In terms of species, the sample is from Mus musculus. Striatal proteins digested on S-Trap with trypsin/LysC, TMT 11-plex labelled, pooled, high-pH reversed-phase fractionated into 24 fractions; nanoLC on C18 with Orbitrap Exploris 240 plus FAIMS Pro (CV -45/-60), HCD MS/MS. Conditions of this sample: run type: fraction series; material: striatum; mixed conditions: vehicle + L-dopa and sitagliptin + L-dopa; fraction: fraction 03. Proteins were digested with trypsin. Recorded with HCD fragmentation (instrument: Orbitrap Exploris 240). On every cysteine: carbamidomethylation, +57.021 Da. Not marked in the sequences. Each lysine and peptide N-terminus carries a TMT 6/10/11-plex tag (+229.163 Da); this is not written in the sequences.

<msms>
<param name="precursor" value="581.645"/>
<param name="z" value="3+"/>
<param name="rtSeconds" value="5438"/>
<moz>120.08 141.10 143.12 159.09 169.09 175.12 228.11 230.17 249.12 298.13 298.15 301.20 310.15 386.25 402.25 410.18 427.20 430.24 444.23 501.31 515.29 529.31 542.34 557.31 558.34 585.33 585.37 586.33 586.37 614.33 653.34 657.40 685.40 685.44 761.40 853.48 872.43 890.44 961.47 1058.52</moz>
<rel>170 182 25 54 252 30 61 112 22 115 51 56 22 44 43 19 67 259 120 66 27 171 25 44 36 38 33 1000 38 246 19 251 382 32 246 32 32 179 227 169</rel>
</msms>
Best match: AEVGVPAEFGIWT(-18.01)R (probable)
Modified residues: dehydration on T13 | Molecular formula: C79[13C]4H124N19[15N]O21 | Matched intensity: 91% | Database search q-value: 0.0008 | Precursor neutral mass: 1741.913 Da | Residues the ladder does not order: W12-T13
Fragment annotation: 120.08 imm. F, 141.10 internal-PA-CO, 159.09 imm. W, 169.09 internal-PA, 175.12 y1, 230.17 tag ion, 298.13 internal-PAE, 301.20 b1, 402.25 a2, 427.20 y3-NH3, 430.24 b2, 444.23 y3, 501.31 a3, 529.31 b3, 557.31 y4, 558.34 a4, 586.33 b4, 614.33 y5, 657.40 a5, 685.40 b5, 761.40 y6, 853.48 b7, 872.43 y7-H2O, 890.44 y7, 961.47 y8, 1058.52 y9